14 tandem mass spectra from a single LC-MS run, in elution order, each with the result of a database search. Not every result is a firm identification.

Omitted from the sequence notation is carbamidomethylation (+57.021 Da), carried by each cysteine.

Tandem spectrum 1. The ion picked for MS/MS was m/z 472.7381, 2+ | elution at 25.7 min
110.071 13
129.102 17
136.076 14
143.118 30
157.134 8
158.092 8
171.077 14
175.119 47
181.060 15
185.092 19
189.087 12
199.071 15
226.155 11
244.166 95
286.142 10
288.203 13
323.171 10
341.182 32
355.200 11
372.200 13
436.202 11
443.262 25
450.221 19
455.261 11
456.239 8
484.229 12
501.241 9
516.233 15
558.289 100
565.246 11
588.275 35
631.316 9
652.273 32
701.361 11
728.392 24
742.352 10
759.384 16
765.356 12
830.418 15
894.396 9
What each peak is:
244.166: y2 +PK
443.262: y4 +AQ
558.289: y5 +D
728.392: y7 +GI
129.102: y1-18
226.155: y2-18
355.200: y3-17
199.071: b2-18
189.087: a2
286.142: GID internal
What it could be:
1) ESGIDAQPK - confident, 99%
Mods: none | Formula: C39H65N11O16 | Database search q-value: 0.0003 | Observed mass: 943.462 Da | Order taken from the database: E1-S2, G3-I4, A6-Q7, P8-K9

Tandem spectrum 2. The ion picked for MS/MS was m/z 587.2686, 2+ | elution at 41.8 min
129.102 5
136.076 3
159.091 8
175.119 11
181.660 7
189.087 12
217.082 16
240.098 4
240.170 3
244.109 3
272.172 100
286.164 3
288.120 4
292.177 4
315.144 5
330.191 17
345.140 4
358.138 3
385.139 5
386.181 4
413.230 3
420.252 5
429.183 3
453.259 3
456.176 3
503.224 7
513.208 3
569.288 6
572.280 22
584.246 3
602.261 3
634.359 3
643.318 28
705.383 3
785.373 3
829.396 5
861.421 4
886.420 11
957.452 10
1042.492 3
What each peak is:
175.119: y1 +R
272.172: y2 +P
572.280: y6
643.318: y7 +A
829.396: y8 +W
886.420: y9 +G
957.452: y10 +A
217.082: b2 +SE
288.120: b3 +A
345.140: b4 +G
602.261: b6 +WA
513.208: b5-18
584.246: b6-18
189.087: a2
244.109: GW internal
315.144: AGW internal
386.181: AGWA internal
159.091: W immonium
What it could be:
1) SEAGWAGGADPR - confident, 99%
Mods: none | Formula: C49H72N16O18 | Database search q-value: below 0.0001 | Observed mass: 1172.523 Da | Order taken from the database: S1-E2, G7-D10

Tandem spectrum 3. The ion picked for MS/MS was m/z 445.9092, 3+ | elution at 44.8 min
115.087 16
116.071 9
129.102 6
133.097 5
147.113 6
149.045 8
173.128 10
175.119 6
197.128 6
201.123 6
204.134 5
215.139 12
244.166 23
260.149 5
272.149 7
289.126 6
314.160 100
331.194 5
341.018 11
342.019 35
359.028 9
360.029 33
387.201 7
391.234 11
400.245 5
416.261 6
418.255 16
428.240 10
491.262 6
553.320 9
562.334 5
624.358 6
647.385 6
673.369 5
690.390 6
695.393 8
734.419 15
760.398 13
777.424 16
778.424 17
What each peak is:
175.119: y1 +R
416.261: y3 +LQ
553.320: y4 +H
624.358: y5 +A
695.393: y6 +A
215.139: a2
What it could be:
1) EIVNANAAHLQR - probable, 90%
Mods: none | Formula: C56H94N20O18 | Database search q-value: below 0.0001 | Observed mass: 1334.706 Da | Order taken from the database: E1-N6, L10-Q11

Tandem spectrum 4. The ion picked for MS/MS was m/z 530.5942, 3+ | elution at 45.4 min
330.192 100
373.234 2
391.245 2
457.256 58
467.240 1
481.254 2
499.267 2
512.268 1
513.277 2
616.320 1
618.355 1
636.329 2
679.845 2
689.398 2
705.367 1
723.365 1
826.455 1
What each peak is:
618.355: y6
689.398: y7 +A
826.455: y8 +H
636.329: y12^2+
679.845: y13^2+ +S
723.365: y14^2+ +S
What it could be:
1) SGSSGWTTHATATVAR - probable, 90%
Mods: none | Formula: C66H104N22O24 | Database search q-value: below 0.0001 | Observed mass: 1588.761 Da | Order taken from the database: S1-G2, G5-T8, T11-R16

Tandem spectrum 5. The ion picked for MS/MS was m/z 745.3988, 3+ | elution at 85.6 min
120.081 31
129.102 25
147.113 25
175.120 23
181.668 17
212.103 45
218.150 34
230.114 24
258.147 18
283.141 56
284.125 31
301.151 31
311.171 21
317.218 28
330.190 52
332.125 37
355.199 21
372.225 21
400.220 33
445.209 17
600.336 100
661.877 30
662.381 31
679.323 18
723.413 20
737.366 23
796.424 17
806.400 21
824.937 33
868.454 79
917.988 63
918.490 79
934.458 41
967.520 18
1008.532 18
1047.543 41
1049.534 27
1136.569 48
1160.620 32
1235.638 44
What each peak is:
147.113: y1 +K
218.150: y2 +A
317.218: y3 +V
600.336: y6 +PAD
661.877: y13^2+
796.424: y16^2+ +GPD
824.937: y17^2+ +G
868.454: y18^2+ +S
917.988: y19^2+ +V
967.520: y20^2+ +V
230.114: b3 +AAS
301.151: b4 +A
400.220: b5 +V
129.102: y1-18
212.103: b3-18
283.141: b4-18
372.225: a5
258.147: SAV internal
284.125: DPA internal
662.381: y13^2+ isotope
918.490: y19^2+ isotope
What it could be:
1) AASAVVSGGPDIRPALGDPADVAK - probable, 90%
Mods: none | Formula: C96H160N28O33 | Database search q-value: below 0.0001 | Observed mass: 2233.175 Da | Order taken from the database: A1-S3, G9-D11, I12-D18, P19-D21

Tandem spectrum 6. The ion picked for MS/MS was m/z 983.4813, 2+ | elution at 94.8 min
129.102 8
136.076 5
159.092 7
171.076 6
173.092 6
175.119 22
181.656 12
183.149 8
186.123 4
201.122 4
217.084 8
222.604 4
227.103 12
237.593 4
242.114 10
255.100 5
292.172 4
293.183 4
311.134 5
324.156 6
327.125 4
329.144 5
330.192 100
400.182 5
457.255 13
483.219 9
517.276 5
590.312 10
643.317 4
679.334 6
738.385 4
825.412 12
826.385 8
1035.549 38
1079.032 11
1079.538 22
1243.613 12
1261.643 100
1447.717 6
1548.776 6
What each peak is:
175.119: y1 +R
738.385: y6
825.412: y7 +S
1035.549: y9 +PI
1261.643: y11 +PE
1447.717: y12 +W
1548.776: y13 +T
173.092: b2 +AT
242.114: b3-18
329.144: b4-18
400.182: b5-18
201.122: IS internal
227.103: PE internal
324.156: PEP internal
136.076: Y immonium
159.092: W immonium
What it could be:
1) ATSSATWPEPISYTALDR - probable, 90%
Mods: none | Formula: C87H132N22O30 | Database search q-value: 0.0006 | Observed mass: 1964.948 Da | Order taken from the database: A1-T2, S3-A5, P8-E9, P10-I11, Y13-D17

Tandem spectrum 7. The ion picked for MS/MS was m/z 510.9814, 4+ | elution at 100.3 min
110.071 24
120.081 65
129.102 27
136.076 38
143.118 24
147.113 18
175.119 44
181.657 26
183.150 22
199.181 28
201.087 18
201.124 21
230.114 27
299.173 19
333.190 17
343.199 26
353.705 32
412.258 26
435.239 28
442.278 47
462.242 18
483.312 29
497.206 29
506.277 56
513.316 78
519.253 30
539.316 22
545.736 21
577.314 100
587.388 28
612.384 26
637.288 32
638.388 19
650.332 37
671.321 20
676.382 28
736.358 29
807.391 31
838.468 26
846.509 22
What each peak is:
175.119: y1 +R
333.190: y3 +TG
519.253: y5 +GE
497.206: b7^2+
545.736: b8^2+ +P
110.071: H immonium
120.081: F immonium
136.076: Y immonium
What it could be:
1) YMHHYNFPPFSTGETGR - probable, 90%
Mods: none | Formula: C93H125N25O26S | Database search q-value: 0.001 | Observed mass: 2039.896 Da | Order taken from the database: Y1-F7, P9-T12, G13-E14, T15-G16

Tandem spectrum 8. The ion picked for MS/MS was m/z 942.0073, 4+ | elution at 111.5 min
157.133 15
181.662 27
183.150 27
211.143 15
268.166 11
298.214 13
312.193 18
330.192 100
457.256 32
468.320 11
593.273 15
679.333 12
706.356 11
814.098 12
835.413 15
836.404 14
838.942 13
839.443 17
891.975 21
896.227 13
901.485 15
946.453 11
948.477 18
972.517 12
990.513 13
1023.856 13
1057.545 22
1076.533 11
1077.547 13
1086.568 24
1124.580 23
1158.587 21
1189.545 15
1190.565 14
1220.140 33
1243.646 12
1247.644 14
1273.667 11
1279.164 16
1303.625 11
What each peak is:
901.485: y9
972.517: y10 +A
1086.568: y11 +N
838.942: y17^2+
1220.140: y25^2+
1023.856: y32^3+
157.133: a2
839.443: y17^2+ isotope
What it could be:
1) ALPLTSLTSAAQTAPGHMLGGLPLGHSVNAGSGINNALR - possible, 60%
Observed mass: 3764.000 Da

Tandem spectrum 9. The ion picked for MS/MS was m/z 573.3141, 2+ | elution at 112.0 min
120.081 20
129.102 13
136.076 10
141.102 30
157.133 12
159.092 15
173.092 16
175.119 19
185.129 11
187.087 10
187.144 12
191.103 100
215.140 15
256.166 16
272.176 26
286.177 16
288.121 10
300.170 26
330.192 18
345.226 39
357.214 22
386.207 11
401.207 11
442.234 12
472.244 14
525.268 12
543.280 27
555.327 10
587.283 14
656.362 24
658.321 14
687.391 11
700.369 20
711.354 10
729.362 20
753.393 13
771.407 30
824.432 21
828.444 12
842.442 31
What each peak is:
191.103: y2 +TA
300.170: b2 +LW
587.283: b5 +TDA
700.369: b6 +L
771.407: b7 +A
842.442: b8 +A
173.092: y2-18
286.177: y3-18
357.214: y4-18
828.444: y9-18
753.393: b7-18
824.432: b8-18
272.176: a2
157.133: AL-28 internal
185.129: AL internal
187.144: LT-28 internal
215.140: LT internal
256.166: ALA internal
288.121: TDA internal
401.207: TDAL internal
159.092: W immonium
What it could be:
1) LWTDALAALTA - confident, 99%
Mods: none | Formula: C53H84N12O16 | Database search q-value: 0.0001 | Observed mass: 1144.614 Da | Order taken from the database: L1-W2, T3-A5, T10-A11

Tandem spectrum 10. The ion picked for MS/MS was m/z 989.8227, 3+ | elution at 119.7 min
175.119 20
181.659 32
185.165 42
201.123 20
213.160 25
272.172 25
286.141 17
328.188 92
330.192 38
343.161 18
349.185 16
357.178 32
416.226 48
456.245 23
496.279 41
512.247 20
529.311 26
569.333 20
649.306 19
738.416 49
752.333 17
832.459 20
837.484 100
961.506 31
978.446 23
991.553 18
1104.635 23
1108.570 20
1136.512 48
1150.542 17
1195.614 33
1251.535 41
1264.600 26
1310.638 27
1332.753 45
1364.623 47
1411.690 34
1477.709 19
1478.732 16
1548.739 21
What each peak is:
175.119: y1 +R
349.185: y3 +SS
512.247: y4 +Y
649.306: y5 +H
978.446: y8 +SNQ
1136.512: y10 +SA
1251.535: y11 +D
1364.623: y12 +L
1477.709: y13 +I
1548.739: y14 +A
1150.542: y21^2+
213.160: b2 +LV
328.188: b3 +D
569.333: b6 +IGA
185.165: a2
286.141: DIG internal
357.178: DIGA internal
What it could be:
1) LVDIGAVAADYTMVAILDSASNQHYSSR - confident, 99%
Mods: none | Formula: C128H203N35O44S | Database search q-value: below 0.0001 | Observed mass: 2966.446 Da | Order taken from the database: L1-V2, I4-A6, A8-V14, S19-A20, S21-Q23

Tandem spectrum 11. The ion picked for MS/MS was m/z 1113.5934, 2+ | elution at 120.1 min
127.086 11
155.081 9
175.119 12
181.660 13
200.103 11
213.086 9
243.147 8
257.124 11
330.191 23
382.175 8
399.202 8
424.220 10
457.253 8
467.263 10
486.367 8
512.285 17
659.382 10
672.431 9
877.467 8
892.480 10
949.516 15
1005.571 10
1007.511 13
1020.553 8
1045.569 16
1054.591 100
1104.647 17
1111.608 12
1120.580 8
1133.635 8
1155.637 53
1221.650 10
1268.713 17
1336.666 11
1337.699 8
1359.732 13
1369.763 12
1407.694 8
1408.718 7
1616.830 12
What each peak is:
486.367: y4
672.431: y6 +AD
200.103: b3 +AAG
399.202: b5 +AQ
512.285: b6 +L
382.175: b5-17
What it could be:
1) AAGAQLVGTADQVWADADLLLK - possible, 60%
Observed mass: 2225.172 Da

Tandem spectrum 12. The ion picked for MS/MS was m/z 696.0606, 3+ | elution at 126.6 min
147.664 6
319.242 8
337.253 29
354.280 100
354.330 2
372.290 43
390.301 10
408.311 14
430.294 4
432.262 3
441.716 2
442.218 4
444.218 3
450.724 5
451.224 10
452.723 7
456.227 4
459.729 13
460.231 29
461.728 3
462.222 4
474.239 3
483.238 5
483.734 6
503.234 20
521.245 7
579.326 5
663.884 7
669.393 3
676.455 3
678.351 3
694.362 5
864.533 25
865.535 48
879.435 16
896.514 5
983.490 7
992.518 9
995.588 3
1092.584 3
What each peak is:
432.262: y4
579.326: y5 +F
694.362: y6 +D
879.435: y8 +GQ
992.518: y9 +L
669.393: b7
896.514: b9 +VQ
995.588: b10 +V
What it could be:
1) VTGIGQLVQVVLGQDFSAVR - probable, 90%
Mods: none | Formula: C93H156N26O28 | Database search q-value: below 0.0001 | Observed mass: 2085.160 Da | Order taken from the database: V1-L7, V8-Q9, G13-Q14, S17-R20

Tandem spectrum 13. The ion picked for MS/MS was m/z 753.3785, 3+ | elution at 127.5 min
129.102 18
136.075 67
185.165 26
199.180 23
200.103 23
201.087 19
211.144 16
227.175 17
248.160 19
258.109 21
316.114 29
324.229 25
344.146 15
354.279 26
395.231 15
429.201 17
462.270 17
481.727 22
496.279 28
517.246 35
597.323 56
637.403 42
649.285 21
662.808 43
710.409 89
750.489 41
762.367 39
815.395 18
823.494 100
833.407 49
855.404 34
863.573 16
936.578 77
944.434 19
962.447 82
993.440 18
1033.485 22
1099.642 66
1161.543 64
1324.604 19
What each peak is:
855.404: y7
993.440: b9
136.075: Y immonium
What it could be:
1) LTALM(ox)CTADILALSAMDYLR - possible, 60%
Observed mass: 2257.114 Da
Probably co-isolated: TPTFSDLAEAQYLLLTTFTK (3+, m/z 754.06): y2 248.160, y3 395.231, y4 496.279, y5 597.323, b6 649.285, y6 710.409, b7 762.367, y7 823.494, b8 833.407, y8 936.578, b9 962.447, b10 1033.485, y9 1099.642, b11 1161.543, b12 1324.604

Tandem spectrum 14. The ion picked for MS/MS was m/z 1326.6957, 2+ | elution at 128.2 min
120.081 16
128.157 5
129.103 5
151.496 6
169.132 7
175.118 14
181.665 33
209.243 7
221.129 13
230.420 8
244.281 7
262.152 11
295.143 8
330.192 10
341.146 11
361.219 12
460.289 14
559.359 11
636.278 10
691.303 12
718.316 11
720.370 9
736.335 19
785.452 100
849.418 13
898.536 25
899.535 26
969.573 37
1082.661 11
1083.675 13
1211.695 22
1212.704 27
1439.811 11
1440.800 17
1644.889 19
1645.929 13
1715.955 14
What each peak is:
175.118: y1 +R
262.152: y2 +S
361.219: y3 +V
460.289: y4 +V
559.359: y5 +V
785.452: y7 +PE
898.536: y8 +L
969.573: y9 +A
1082.661: y10 +I
1211.695: y11 +E
1439.811: y13 +ID
736.335: b7-18
849.418: b8-18
221.129: a2
295.143: FF internal
120.081: F immonium
899.535: y8 isotope
1212.704: y11 isotope
What it could be:
1) TFFGETALAAGFIDEIALPEVVVSR - probable, 90%
Mods: none | Formula: C123H190N28O37 | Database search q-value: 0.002 | Observed mass: 2651.377 Da | Order taken from the database: T1-F12, I13-D14, P19-E20

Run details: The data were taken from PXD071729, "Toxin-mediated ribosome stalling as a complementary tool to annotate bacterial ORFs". The biological material was derived from Mycobacterium tuberculosis H37Rv. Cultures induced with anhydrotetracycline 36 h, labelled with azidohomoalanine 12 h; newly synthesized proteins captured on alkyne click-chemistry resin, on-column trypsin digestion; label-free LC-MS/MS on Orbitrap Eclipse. Proteolysis was carried out with trypsin. Analysis was carried out on Orbitrap Eclipse.